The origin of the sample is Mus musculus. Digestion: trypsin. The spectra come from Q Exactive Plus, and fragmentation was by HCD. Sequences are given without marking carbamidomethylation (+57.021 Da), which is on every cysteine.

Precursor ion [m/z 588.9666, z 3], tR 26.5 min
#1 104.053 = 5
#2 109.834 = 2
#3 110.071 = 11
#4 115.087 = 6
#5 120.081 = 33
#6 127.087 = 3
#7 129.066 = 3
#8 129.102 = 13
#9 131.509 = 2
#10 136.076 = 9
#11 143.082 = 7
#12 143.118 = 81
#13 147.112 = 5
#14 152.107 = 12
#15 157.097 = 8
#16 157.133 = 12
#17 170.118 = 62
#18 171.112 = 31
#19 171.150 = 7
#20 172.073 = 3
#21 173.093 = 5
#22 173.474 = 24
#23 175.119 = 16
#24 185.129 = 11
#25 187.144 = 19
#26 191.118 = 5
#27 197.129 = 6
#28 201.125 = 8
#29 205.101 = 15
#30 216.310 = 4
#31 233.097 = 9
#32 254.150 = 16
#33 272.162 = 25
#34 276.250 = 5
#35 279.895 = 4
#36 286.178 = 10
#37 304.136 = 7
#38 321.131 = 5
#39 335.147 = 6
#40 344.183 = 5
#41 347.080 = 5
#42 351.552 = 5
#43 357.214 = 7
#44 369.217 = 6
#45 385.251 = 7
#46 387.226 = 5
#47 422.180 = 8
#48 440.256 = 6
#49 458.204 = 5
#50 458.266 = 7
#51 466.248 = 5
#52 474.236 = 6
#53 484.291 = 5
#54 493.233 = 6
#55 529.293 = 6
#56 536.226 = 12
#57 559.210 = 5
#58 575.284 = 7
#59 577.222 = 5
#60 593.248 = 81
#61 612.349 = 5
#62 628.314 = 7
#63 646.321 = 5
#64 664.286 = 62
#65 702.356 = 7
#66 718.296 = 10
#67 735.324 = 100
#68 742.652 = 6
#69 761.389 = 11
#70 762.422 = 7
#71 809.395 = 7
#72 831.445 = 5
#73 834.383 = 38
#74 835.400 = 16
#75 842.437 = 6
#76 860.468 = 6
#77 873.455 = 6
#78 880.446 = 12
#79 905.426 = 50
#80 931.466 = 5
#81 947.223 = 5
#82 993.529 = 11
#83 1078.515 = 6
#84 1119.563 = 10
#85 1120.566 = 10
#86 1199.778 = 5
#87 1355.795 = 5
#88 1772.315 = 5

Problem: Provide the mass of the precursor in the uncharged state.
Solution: First m/z − 1.00728, then × 3: 1763.878 Da.

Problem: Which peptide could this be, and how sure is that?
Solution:
* GITMATAK[hydroxyisobutyryl]AVAAGNSCR: highly likely, 90%

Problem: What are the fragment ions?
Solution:
m/z 735.324: y7
m/z 143.118: a2
m/z 593.248: y5
m/z 664.286: y6
m/z 905.426: y9
m/z 834.383: y8
m/z 171.112: b2
m/z 272.162: b3
m/z 175.119: y1
m/z 254.150: b3-H2O
m/z 205.101: internal TM-CO
m/z 536.226: y4
m/z 1120.566: y10 M+1
m/z 286.178: internal AK[hydroxyisobutyryl]
m/z 718.296: y7-NH3
m/z 1119.563: y10
m/z 233.097: internal TM
m/z 422.180: y3
m/z 628.314: b7-H2O
m/z 357.214: internal AK[hydroxyisobutyryl]A
m/z 143.082: internal AA
m/z 575.284: b6
m/z 335.147: y2
m/z 115.087: internal AA-CO
m/z 842.437: b8-H2O
m/z 860.468: b8
m/z 474.236: b5
m/z 104.053: immonium M
m/z 466.248: b9 2+
m/z 173.093: internal AT
m/z 387.226: internal TAK[hydroxyisobutyryl]
m/z 646.321: b7
m/z 172.073: internal GN
m/z 129.066: internal AG

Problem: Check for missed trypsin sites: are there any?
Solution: None were missed.

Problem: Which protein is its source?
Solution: Talin-1 (Tln1, P26039), residues 2181 to 2197 (other genes whose proteins hold it: 1).

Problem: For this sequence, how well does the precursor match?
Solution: A theoretical m/z of 588.9626 puts the error at +6.9 ppm.

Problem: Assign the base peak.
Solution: The peak at m/z 735.324 comes from y7, that is, the last 7 residues (AAGNSCR), charge 1+.